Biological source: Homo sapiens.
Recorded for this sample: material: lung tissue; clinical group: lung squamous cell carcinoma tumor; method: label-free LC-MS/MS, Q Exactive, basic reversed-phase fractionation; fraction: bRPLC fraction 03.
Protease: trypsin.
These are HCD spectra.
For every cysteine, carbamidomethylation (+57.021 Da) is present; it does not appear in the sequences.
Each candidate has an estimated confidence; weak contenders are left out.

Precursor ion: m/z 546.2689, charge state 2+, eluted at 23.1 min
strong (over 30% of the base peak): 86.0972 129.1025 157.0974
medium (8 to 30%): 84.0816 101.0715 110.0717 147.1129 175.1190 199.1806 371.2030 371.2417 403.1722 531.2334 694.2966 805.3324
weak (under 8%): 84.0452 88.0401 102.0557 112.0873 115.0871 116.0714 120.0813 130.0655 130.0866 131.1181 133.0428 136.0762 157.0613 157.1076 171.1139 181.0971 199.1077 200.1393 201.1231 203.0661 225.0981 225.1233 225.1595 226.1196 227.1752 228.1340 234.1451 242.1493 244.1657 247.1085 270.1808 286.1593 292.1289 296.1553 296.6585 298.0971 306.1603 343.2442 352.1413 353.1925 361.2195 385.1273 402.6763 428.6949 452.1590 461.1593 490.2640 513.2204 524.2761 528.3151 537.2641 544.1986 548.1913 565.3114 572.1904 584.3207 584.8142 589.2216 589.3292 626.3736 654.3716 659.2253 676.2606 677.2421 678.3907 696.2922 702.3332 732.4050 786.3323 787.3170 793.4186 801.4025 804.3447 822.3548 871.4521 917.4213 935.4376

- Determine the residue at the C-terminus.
  Residue: lysine (K).

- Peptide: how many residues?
  It has 8 residues.

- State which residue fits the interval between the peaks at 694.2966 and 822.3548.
  A difference of 128.0582 is observed; it matches glutamine (Q), residue mass 128.0586.

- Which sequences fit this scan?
  [Carbamyl]-LIQYCHSK
Assignment confidence: 99%
Lower-ranked matches: none close

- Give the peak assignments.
  147.11  y1
234.15  y2
371.20  y3
531.23  y4
694.30  y5
822.35  y6
935.44  y7
157.10  b1
270.18  b2
130.09  y1-17
353.19  y3-18
513.22  y4-18
804.34  y6-18
805.33  y6-17
402.68  y6-18^2+
403.17  y6-17^2+
917.42  y7-18
129.10  a1
537.26  precursor-18^2+
225.10  int(HS)
242.15  int(IQ)
292.13  int(QY)
298.10  int(CH)
385.13  int(CHS)
452.16  int(QYC)
461.16  int(YCH)
548.19  int(YCHS)
589.22  int(QYCH)
84.05  Imm-Q-17
84.08  Imm-K-17
86.10  Imm-L/I
101.07  Imm-Q
110.07  Imm-H
133.04  Imm-C(cam)
136.08  Imm-Y

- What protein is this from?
  Aldo-keto reductase family 1 member B10 (AKR1B10, O60218), residues 196 to 203 (not unique: other genes encoding it, 1).

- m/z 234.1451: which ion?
  m/z 234.1451, ion y2, the last 2 residues (SK), charge 1+.